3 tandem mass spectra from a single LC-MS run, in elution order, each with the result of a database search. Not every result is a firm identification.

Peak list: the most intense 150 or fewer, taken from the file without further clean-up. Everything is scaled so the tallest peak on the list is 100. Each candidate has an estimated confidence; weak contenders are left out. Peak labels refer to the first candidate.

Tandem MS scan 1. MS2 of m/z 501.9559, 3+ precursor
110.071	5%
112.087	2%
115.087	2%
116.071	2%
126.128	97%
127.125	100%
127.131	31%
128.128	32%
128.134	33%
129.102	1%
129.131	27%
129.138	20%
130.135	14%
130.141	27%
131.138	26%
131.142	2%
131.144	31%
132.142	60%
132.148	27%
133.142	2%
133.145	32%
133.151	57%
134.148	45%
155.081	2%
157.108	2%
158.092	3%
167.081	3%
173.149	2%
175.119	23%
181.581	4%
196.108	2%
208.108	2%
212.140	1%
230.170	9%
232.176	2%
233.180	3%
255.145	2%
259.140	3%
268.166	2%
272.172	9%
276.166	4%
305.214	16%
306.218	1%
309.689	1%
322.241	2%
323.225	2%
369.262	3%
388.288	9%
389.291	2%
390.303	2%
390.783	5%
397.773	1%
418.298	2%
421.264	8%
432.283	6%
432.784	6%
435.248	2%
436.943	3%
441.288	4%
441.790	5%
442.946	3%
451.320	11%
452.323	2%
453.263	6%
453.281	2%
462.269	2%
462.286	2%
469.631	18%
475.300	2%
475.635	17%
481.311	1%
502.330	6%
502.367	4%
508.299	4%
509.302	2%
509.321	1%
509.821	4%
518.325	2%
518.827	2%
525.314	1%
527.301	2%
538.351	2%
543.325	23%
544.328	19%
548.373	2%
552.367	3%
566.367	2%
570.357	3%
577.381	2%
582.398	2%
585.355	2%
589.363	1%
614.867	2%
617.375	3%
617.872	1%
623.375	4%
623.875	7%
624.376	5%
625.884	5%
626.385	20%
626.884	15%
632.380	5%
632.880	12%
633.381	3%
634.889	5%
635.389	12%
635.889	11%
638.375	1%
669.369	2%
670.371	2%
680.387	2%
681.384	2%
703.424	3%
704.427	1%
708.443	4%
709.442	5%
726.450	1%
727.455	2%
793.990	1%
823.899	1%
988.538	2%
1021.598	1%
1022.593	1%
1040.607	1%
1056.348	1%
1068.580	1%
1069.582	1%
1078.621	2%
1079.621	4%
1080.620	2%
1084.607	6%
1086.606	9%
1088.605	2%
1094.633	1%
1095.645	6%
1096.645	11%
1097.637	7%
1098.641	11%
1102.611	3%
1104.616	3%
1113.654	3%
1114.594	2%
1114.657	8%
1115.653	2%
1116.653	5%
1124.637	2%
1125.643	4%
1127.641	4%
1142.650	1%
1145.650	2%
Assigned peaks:
y1 +R	175.119
y2 +T	276.166
y5 +PGL	543.325
b1(2+) +(tmtpro)-K(tmtpro)	369.262
b2(2+) +G	397.773
y1-H2O	157.108
y1-NH3	158.092
y2-NH3	259.140
y5-H2O	525.314
y7-H3PO4	669.369
b3-H3PO4(2+)	432.283
b5-H3PO4(2+)	509.321
R-NH3 immonium	112.087
cleaved tag	305.214
reporter ion	126.128
reporter ion	127.125
reporter ion	127.131
reporter ion	128.128
reporter ion	128.134
reporter ion	129.131
reporter ion	129.138
reporter ion	130.135
reporter ion	130.141
reporter ion	131.138
reporter ion	131.142
reporter ion	131.144
reporter ion	132.142
reporter ion	132.148
reporter ion	133.142
reporter ion	133.145
reporter ion	133.151
reporter ion	134.148
cleaved tag 13C	306.218
b3-H3PO4(2+) 13C	432.784
Top hit: (tmtpro)-K(tmtpro)GS(ph)PGLTR
Confidence in the match: very likely
PTMs: a TMTpro tag on the N-terminus, a TMTpro tag on K1 and phosphorylation on S3
Chemical formula: C50[13C]14H113N14[15N]4O20P
Monoisotopic mass: 1502.8467 Da
Cleavages seen: 5 of 7
Protein's organism: Homo sapiens

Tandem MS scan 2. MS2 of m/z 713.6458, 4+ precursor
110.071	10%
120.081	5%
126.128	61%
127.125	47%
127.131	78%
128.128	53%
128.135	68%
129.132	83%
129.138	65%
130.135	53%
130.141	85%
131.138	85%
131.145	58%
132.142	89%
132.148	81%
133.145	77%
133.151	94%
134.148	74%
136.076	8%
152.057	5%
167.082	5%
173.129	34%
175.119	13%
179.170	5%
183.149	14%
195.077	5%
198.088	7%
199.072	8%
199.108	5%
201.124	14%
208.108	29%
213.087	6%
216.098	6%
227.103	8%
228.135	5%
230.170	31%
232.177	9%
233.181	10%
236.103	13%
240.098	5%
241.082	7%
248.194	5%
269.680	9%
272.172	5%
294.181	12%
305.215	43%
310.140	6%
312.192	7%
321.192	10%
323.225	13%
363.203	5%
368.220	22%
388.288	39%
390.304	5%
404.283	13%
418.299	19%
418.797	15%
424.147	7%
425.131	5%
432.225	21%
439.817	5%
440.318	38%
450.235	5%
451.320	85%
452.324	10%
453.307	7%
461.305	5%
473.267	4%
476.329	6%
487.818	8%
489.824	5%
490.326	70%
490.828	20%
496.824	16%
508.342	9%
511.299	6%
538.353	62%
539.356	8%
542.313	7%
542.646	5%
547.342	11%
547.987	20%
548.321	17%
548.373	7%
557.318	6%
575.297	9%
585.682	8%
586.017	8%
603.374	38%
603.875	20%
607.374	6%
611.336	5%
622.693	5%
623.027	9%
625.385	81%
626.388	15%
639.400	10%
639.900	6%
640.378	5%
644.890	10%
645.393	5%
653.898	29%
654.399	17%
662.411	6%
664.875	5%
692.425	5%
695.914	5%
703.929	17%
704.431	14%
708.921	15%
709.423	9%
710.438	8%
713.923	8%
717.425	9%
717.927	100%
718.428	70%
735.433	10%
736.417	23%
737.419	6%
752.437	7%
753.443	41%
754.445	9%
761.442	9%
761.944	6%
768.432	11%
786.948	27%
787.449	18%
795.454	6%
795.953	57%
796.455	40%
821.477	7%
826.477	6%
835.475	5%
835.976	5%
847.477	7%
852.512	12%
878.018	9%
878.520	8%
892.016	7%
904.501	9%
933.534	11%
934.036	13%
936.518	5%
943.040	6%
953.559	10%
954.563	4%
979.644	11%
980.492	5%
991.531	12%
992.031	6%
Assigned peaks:
y1 +K(tmtpro)	451.320
y2 +S	538.353
y2(2+)	269.680
y3 +S	625.385
y4 +Q	753.443
y5 +V	852.512
y6 +T	953.559
b1 +(tmtpro)-L	418.299
b2 +E	547.342
b3 +K(tmtpro)	979.644
b3(2+)	490.326
b5(2+) +PE	603.374
b6(2+) +T	653.898
b7(2+) +Q	717.927
b8(2+) +S	761.442
y3-H2O	607.374
y4-H2O	735.433
y4-NH3	736.417
y4-H2O(2+)	368.220
b6-H2O(2+)	644.890
b7-H2O(2+)	708.921
b8-H2O(2+)	752.437
b9-H3PO4(2+)	795.953
b12-H2O(2+)	991.531
a1	390.304
internal-TV-CO	173.129
internal-QS-H2O	198.088
internal-PE-CO	199.108
internal-TV	201.124
internal-QS	216.098
internal-PE	227.103
internal-VQ	228.135
internal-PIT-H2O	294.181
internal-PIT	312.192
cleaved tag	305.215
reporter ion	126.128
reporter ion	127.125
reporter ion	127.131
reporter ion	128.128
reporter ion	128.135
reporter ion	129.132
reporter ion	129.138
reporter ion	130.135
reporter ion	130.141
reporter ion	131.138
reporter ion	131.145
reporter ion	132.142
reporter ion	132.148
reporter ion	133.145
reporter ion	133.151
reporter ion	134.148
y1 13C	452.324
b3(2+) 13C	490.828
y2 13C	539.356
b5(2+) 13C	603.875
y3 13C	626.388
b6-H2O(2+) 13C	645.393
b6(2+) 13C	654.399
b7-H2O(2+) 13C	709.423
b7(2+) 13C	718.428
y4-NH3 13C	737.419
y4 13C	754.445
b8(2+) 13C	761.944
b9-H3PO4(2+) 13C	796.455
y6 13C	954.563
b12-H2O(2+) 13C	992.031
Top hit: (tmtpro)-LEK(tmtpro)PETQSS(ph)PITVQSSK(tmtpro)
Confidence in the match: likely
Not ruled out: (tmtpro)-LEK(tmtpro)PETQS(ph)SPITVQSSK(tmtpro), long shot; (tmtpro)-LEK(tmtpro)PET(ph)QSSPITVQSSK(tmtpro), long shot
The fragments leave the site open.
Protein's organism: Homo sapiens

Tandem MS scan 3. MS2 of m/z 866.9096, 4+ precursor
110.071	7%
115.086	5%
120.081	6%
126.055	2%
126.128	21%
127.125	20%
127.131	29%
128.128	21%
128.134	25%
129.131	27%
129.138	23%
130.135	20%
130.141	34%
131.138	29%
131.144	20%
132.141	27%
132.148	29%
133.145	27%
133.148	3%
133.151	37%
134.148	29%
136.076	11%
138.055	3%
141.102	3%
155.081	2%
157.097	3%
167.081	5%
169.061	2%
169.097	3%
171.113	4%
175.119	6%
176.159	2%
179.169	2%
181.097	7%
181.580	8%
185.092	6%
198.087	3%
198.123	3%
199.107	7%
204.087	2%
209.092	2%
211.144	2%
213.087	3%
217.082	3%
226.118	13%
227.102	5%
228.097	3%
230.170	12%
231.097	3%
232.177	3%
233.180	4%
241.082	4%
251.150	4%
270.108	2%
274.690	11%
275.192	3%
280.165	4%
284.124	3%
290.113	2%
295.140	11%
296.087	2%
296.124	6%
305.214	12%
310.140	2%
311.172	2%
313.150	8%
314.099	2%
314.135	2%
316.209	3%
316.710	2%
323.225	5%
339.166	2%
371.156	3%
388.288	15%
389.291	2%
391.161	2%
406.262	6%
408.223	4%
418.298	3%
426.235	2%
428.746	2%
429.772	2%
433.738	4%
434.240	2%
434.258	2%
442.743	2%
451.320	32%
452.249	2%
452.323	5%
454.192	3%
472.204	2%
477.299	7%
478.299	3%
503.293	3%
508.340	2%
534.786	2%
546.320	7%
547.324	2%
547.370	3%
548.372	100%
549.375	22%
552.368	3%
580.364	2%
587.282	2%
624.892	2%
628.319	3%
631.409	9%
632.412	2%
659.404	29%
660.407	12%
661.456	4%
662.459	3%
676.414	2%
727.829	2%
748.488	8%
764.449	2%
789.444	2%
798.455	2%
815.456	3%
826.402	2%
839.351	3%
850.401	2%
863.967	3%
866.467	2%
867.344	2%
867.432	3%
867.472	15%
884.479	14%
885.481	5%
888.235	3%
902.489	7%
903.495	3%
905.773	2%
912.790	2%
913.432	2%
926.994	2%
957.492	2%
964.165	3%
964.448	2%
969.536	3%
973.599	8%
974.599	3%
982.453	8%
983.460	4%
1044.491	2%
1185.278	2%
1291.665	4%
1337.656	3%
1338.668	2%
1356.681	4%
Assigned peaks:
y1 +K(tmtpro)	451.320
y2 +P	548.372
y2(2+)	274.690
y3 +L	661.456
y4 +S	748.488
y6 +PQ	973.599
b1 +(tmtpro)-T	406.262
b2 +A	477.299
y5-H2O(2+)	429.772
b3-H3PO4	546.320
b4-H3PO4	659.404
b5-H3PO4	826.402
b6-H3PO4	913.432
internal-PQS-H2O	295.140
internal-PSE-H2O	296.124
internal-PQS	313.150
internal-PSE	314.135
internal-PSEG	371.156
internal-PQSL	426.235
internal-PSEGT	472.204
Y immonium	136.076
cleaved tag	305.214
reporter ion	126.128
reporter ion	127.125
reporter ion	127.131
reporter ion	128.128
reporter ion	128.134
reporter ion	129.131
reporter ion	129.138
reporter ion	130.135
reporter ion	130.141
reporter ion	131.138
reporter ion	131.144
reporter ion	132.141
reporter ion	132.148
reporter ion	133.145
reporter ion	133.148
reporter ion	133.151
reporter ion	134.148
y2(2+) 13C	275.192
y1 13C	452.323
b2 13C	478.299
b3-H3PO4 13C	547.324
y2 13C	549.375
b4-H3PO4 13C	660.407
y3 13C	662.459
y6 13C	974.599
Top hit: (tmtpro)-TAS(ph)IS(ph)SSPSEGTPTVGSYGC(cam)TPQSLPK(tmtpro)
Confidence in the match: long shot
Not ruled out: (tmtpro)-TAS(ph)ISSS(ph)PSEGTPTVGSYGC(cam)TPQSLPK(tmtpro), long shot; (tmtpro)-TAS(ph)ISS(ph)SPSEGTPTVGSYGC(cam)TPQSLPK(tmtpro), long shot; (tmtpro)-TASISSS(ph)PSEGT(ph)PTVGSYGC(cam)TPQSLPK(tmtpro), long shot
The fragments leave the site open.

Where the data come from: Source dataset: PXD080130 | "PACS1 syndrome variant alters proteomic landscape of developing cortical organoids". The sample under study is from Homo sapiens. Conditions of this sample: material: cortical organoids. For digestion, trypsin was used. Peptides were fragmented with HCD and the spectra were recorded on Orbitrap Fusion Lumos.